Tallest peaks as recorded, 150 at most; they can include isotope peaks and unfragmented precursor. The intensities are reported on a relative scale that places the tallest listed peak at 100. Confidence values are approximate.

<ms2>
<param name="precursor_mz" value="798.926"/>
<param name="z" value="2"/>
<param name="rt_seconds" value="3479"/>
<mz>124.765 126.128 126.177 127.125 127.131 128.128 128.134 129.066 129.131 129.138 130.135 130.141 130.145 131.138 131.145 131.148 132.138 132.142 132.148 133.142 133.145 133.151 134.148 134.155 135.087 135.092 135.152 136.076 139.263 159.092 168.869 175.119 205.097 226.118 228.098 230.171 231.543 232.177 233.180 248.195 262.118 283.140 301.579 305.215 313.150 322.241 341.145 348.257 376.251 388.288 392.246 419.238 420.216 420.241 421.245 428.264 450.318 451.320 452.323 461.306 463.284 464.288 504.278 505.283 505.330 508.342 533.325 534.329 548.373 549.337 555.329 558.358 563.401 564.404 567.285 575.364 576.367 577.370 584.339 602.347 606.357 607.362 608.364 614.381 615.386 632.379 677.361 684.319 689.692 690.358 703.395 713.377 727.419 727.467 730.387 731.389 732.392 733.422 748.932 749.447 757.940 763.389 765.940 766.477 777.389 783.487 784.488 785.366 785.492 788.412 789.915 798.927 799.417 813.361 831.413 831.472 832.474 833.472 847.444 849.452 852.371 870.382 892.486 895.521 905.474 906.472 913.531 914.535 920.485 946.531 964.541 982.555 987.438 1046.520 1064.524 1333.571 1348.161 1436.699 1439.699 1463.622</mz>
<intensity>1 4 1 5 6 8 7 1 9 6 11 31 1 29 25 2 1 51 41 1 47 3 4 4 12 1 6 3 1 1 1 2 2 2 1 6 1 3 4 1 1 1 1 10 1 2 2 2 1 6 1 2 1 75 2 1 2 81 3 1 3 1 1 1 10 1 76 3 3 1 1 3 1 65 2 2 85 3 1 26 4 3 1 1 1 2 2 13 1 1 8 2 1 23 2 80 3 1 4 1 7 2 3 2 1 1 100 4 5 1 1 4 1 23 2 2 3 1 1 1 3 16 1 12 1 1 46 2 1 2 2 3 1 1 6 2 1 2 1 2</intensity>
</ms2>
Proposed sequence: [TMTpro]-DIC[Trioxidation]EGYLK[TMTpro]
Confidence in the match: fairly high, 90%
Formula: C57[13C]14H115N11[15N]4O23S
Share of listed intensity explained: 71%
Source protein: Rho guanine nucleotide exchange factor 9 (Arhgef9, Q3UTH8)
Organism: Mus musculus
Fragment annotation: 451.320 y1 | 564.404 y2 | 727.467 y3 | 784.488 y4 | 913.531 y5 | 1064.524 y6 | 420.241 b1 | 533.325 b2 | 684.319 b3 | 813.361 b4 | 870.382 b5 | 766.477 y4-H2O | 895.521 y5-H2O | 1046.520 y6-H2O | 852.371 b5-H2O | 392.246 a1 | 505.330 a2 | 785.366 a4 | 789.915 p-H2O++ | 798.927 p++ | 136.076 immonium Y | 305.215 tag ion | 126.128 reporter ion | 127.125 reporter ion | 127.131 reporter ion | 128.128 reporter ion | 128.134 reporter ion | 129.131 reporter ion | 129.138 reporter ion | 130.135 reporter ion | 130.141 reporter ion | 130.145 reporter ion | 131.138 reporter ion | 131.145 reporter ion | 131.148 reporter ion | 132.138 reporter ion | 132.142 reporter ion | 132.148 reporter ion | 133.142 reporter ion | 133.145 reporter ion | 133.151 reporter ion | 134.148 reporter ion | 134.155 reporter ion | 135.152 reporter ion | 421.245 b1 isotope | 452.323 y1 isotope | 534.329 b2 isotope | 785.492 y4 isotope | 914.535 y5 isotope

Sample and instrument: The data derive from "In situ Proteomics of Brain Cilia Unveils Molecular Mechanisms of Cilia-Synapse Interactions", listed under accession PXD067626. Sample origin: Mus musculus. Experimental condition: extract: streptavidin-enriched biotinylated proteins; fraction: fraction 4. Peptides were produced with trypsin as the protease. MS/MS fragmentation: HCD.